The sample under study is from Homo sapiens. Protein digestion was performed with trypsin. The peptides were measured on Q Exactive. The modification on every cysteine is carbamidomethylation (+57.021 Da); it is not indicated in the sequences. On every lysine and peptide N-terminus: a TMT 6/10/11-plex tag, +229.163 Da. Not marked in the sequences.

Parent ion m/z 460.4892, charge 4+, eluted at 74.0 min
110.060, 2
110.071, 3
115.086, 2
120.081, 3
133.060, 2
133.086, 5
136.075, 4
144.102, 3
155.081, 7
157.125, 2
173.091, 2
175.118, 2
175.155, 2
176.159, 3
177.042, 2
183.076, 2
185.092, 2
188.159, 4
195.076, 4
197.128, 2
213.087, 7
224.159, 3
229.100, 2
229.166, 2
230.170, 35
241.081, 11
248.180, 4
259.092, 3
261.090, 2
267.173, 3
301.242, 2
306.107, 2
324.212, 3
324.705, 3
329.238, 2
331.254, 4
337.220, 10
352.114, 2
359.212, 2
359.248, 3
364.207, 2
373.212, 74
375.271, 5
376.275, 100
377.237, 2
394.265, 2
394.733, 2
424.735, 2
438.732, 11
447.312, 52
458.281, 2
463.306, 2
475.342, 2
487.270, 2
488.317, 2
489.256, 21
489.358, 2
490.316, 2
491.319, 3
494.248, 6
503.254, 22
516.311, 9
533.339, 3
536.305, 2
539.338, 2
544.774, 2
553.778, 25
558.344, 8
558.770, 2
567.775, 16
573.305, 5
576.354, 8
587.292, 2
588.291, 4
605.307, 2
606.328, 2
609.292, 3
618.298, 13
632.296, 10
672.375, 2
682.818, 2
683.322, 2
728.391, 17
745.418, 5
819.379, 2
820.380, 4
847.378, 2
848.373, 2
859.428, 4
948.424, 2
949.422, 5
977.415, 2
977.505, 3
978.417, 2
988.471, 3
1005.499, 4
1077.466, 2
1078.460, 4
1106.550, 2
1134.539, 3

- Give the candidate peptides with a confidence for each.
    FRPDMEEEEAK: very high

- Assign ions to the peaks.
  376.275 = y1 | 447.312 = y2 | 224.159 = y2^2+ | 576.354 = y3 | 377.237 = b1 | 533.339 = b2 | 267.173 = b2^2+ | 745.418 = b4 | 373.212 = b4^2+ | 438.732 = b5^2+ | 1005.499 = b6 | 503.254 = b6^2+ | 1134.539 = b7 | 567.775 = b7^2+ | 632.296 = b8^2+ | 359.248 = y1-NH3 | 558.344 = y3-H2O | 516.311 = b2-NH3 | 728.391 = b4-NH3 | 364.207 = b4-H2O^2+ | 859.428 = b5-NH3 | 988.471 = b6-NH3 | 494.248 = b6-H2O^2+ | 558.770 = b7-H2O^2+ | 977.505 = a6 | 1106.550 = a7 | 185.092 = internal-PD-CO | 213.087 = internal-PD | 241.081 = internal-EE-H2O | 259.092 = internal-EE | 261.090 = internal-ME | 120.081 = imm(F) | 230.170 = tag ion